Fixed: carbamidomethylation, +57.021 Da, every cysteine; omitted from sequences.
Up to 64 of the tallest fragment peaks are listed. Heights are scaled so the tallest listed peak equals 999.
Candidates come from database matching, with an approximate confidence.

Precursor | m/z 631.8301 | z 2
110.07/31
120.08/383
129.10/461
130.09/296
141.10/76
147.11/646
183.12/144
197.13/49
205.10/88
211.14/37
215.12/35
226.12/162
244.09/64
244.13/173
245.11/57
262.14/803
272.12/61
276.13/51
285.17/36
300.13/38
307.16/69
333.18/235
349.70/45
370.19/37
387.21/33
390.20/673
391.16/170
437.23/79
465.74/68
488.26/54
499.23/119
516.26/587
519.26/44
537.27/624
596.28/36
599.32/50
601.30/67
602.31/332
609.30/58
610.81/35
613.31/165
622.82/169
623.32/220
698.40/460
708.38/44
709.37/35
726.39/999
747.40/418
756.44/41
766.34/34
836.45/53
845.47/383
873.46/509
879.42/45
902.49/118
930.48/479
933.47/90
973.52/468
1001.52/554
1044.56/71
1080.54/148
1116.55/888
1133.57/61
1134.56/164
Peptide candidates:
1. [+26.0157]-RFGEPIFGADK - 90%
Mods: an acetaldehyde adduct on the N-terminus
Theoretical neutral mass: 1261.6455 Da
Precursor error: +0.1 ppm
Explained intensity: 89%
Bond coverage: 10 of 10
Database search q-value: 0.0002
Protein: Small ribosomal subunit protein uS4 (rpsD, A0A0H5BM77)
Position in protein: 14-24
Protein's organism: Prevotella intermedia
Order taken from the database: none
Marked peaks: 120.08 [immonium F], 129.10 [y1-H2O], 130.09 [y1-NH3], 147.11 [y1], 183.12 [b1], 205.10 [int FG], 211.14 [int PI], 244.09 [int GAD], 244.13 [y2-H2O], 245.11 [y2-NH3], 262.14 [y2], 276.13 [int FGA], 307.16 [b5++], 333.18 [y3], 370.19 [b3-NH3], 387.21 [b3], 390.20 [y4], 391.16 [int FGAD], 437.23 [b7++], 465.74 [b8++], 488.26 [a4], 499.23 [b4-NH3], 516.26 [b4], 519.26 [y5-H2O], 537.27 [y5], 596.28 [b5-NH3], 601.30 [int PIFGAD], 613.31 [b5], 622.82 [p-H2O++], 623.32 [p-NH3++], 698.40 [a6], 708.38 [b6-H2O], 709.37 [b6-NH3], 726.39 [b6], 747.40 [y7], 845.47 [a7], 873.46 [b7], 902.49 [a8], 930.48 [b8], 933.47 [y9], 973.52 [a9], 1001.52 [b9], 1080.54 [y10], 1116.55 [b10]

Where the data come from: Sample origin: Prevotella intermedia ATCC 25611 = DSM 20706. Recorded for this sample: strain: ATCC 25611. Protease: trypsin. The mass spectrometer used for acquisition was Orbitrap Fusion Lumos.